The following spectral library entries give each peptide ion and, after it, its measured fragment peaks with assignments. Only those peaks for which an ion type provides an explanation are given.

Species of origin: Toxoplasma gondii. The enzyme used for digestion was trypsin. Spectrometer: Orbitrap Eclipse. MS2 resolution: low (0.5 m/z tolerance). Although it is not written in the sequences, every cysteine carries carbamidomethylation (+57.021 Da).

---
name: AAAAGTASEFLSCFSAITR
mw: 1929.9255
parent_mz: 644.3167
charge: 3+
mz: [120.11, 143.07, 175.14, 214.16, 276.15, 389.25, 425.30, 460.35, 547.39, 548.41, 694.44, 695.40, 730.48, 854.49, 855.52, 877.44, 941.57, 942.60, 1054.65]
I: [965, 352, 209, 230, 174, 216, 187, 339, 772, 234, 976, 355, 250, 564, 291, 236, 999, 598, 195]
ann: ["imm(F)", "b2+", "y1+", "b3+", "y2+", "y3+", "b6-H2O+", "y4+", "y5+", "y5+ 13C", "y6+", "y6+ 13C", "b9+", "y7+", "y7+ 13C", "b10+", "y8+", "y8+ 13C", "y9+"]
Confidence: 99%